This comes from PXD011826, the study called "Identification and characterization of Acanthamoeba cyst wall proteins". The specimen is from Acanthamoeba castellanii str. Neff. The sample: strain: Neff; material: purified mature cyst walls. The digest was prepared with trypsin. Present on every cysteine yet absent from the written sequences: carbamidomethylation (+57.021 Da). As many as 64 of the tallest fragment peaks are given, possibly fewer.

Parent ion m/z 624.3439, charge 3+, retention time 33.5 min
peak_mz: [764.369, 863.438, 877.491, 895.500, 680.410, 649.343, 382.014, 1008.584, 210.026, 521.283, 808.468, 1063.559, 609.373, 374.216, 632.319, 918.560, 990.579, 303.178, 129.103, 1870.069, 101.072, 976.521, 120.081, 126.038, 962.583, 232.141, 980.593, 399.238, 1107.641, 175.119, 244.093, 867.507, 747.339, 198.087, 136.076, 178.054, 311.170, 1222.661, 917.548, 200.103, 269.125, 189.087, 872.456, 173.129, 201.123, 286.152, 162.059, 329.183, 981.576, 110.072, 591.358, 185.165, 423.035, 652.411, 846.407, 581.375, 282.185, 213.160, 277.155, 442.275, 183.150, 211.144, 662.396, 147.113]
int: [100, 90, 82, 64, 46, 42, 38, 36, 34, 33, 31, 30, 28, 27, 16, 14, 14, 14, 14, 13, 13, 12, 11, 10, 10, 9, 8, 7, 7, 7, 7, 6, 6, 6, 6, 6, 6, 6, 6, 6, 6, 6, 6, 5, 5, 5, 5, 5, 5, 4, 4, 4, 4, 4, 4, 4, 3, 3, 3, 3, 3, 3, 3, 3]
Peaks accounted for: 175.119 [y_1 +R] | 232.141 [y_2 +G] | 303.178 [y_3 +A] | 374.216 [y_4 +A] | 521.283 [y_5 +F] | 649.343 [y_6 +Q] | 764.369 [y_7 +D] | 863.438 [y_8 +V] | 976.521 [y_9 +L] | 1063.559 [y_10 +S] | 286.152 [b_2 +ER] | 399.238 [b_3 +I] | 609.373 [b_5 +PL] | 680.410 [b_6 +A] | 808.468 [b_7 +Q] | 895.500 [b_8 +S] | 1008.584 [b_9 +L] | 632.319 [y_6-NH3] | 747.339 [y_7-NH3] | 846.407 [y_8-NH3] | 269.125 [b_2-NH3] | 591.358 [b_5-H2O] | 662.396 [b_6-H2O] | 877.491 [b_8-H2O] | 990.579 [b_9-H2O] | 581.375 [a_5] | 652.411 [a_6] | 867.507 [a_8] | 980.593 [a_9] | 173.129 [int SL-CO] | 183.150 [int IP-CO] | 185.165 [int LV-CO] | 200.103 [int AQ] | 201.123 [int SL] | 211.144 [int IP] | 213.160 [int LV] | 244.093 [int DQ] | 311.170 [int QSL-H2O] | 329.183 [int QSL] | 101.072 [imm(Q)] | 120.081 [imm(F)]
Best match: ERIPLAQSLVDQFAAGR
Reliability: confident
Modified residues: none | Chemical formula: C82H135N25O25 | Monoisotopic mass: 1870.0061 Da | Precursor mass error: +2.0 ppm | Matched intensity: 79% | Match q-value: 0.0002 | Precursor neutral mass: 1870.010 Da | Order not shown by the fragments: E1-R2, P4-L5